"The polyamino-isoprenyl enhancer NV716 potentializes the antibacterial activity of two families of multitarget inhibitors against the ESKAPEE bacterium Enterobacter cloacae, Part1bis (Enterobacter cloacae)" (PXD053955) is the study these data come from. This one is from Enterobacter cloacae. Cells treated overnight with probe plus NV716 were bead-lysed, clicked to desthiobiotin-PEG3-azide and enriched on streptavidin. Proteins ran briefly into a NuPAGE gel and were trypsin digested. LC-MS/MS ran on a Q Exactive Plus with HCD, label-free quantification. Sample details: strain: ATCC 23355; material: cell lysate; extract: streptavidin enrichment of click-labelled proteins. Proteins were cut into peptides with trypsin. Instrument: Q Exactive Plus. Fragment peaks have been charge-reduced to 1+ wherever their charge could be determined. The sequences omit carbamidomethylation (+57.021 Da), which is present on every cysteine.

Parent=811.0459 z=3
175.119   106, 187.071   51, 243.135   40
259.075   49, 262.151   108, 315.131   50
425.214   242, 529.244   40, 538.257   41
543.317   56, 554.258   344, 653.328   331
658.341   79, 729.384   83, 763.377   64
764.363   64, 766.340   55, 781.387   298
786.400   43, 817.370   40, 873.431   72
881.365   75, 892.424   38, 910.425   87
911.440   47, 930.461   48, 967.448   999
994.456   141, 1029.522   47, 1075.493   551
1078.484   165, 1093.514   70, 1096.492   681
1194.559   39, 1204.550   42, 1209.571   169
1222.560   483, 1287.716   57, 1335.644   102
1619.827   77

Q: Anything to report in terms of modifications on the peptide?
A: Yes, namely deamidation on N6.

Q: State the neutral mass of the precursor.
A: With 1.00728 as the proton mass, (m/z − 1.00728) × 3 = 2430.116 Da.

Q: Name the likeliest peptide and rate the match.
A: KATIEN(deam)AGSSDFLEGEQVEYSR, high

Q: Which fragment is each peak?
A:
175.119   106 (y1), 187.071   51 (N(deam)A internal), 243.135   40 (IE internal)
259.075   49 (unknown), 262.151   108 (y2), 315.131   50 (GEQ internal)
425.214   242 (y3), 529.244   40 (b11-H2O^2+), 538.257   41 (unknown)
543.317   56 (b5), 554.258   344 (y4), 653.328   331 (y5)
658.341   79 (b6), 729.384   83 (b7), 763.377   64 (y6-H2O)
764.363   64 (y6-NH3), 766.340   55 (unknown), 781.387   298 (y6)
786.400   43 (b8), 817.370   40 (b16-NH3^2+), 873.431   72 (b9)
881.365   75 (unknown), 892.424   38 (y7-H2O), 910.425   87 (y7)
911.440   47 (unknown), 930.461   48 (unknown), 967.448   999 (y8)
994.456   141 (unknown), 1029.522   47 (unknown), 1075.493   551 (b11)
1078.484   165 (y9-H2O), 1093.514   70 (unknown), 1096.492   681 (y9)
1194.559   39 (a12), 1204.550   42 (b12-H2O), 1209.571   169 (y10)
1222.560   483 (b12), 1287.716   57 (unknown), 1335.644   102 (b13)
1619.827   77 (unknown)

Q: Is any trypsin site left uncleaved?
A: Cleavage did not occur after K1; the total is 1.

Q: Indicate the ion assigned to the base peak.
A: The ion y8 gives the peak at m/z 967.448; it corresponds to the last 8 residues (GEQVEYSR), charge 1+.

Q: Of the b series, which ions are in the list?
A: b5, b6, b7, b8, b9, b11, b12 and b13.

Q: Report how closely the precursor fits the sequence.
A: Error in ppm: -1.2 (calculated m/z 811.0468).